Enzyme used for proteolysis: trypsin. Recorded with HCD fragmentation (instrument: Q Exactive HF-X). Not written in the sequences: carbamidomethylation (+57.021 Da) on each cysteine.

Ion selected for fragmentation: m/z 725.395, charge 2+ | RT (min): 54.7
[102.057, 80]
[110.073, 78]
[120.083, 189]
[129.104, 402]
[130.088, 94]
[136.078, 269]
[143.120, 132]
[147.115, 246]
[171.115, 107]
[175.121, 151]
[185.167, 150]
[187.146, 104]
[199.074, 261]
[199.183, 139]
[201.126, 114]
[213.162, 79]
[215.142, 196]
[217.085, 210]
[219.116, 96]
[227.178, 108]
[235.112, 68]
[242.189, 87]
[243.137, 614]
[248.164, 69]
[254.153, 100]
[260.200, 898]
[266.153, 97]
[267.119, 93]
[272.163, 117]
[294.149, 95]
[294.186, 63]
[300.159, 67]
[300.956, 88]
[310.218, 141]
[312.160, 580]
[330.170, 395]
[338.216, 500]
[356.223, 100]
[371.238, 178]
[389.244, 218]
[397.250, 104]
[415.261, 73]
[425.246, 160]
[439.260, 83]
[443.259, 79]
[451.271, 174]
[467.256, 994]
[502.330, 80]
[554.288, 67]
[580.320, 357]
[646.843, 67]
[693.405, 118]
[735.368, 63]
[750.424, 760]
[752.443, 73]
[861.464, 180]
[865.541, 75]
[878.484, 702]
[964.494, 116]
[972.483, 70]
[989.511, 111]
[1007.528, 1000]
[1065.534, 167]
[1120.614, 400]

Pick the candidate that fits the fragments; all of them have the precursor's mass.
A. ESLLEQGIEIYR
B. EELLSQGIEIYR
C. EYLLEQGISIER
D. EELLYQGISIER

A. Totals of matched b and y ions: 10 for A, 6 for B, 1 for C and 1 for D.

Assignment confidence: very high, 99%
Identified fragments: 175.12 [y1 +R], 451.27 [y3 +IY], 580.32 [y4 +E], 693.41 [y5 +I], 750.42 [y6 +G], 878.48 [y7 +Q], 1007.53 [y8 +E], 1120.61 [y9 +L], 217.09 [b2 +ES], 330.17 [b3 +L], 443.26 [b4 +L], 861.46 [y7-NH3], 989.51 [y8-H2O], 199.07 [b2-H2O], 312.16 [b3-H2O], 425.25 [b4-H2O], 554.29 [b5-H2O], 102.06 [a1], 415.26 [a4], 143.12 [int(GI-CO)], 171.12 [int(GI)], 199.18 [int(LL-CO)], 201.13 [int(SL)], 215.14 [int(LE-CO)], 227.18 [int(LL)], 243.14 [int(LE)], 300.16 [int(GIE)], 356.22 [int(LLE)], 136.08 [Imm-Y]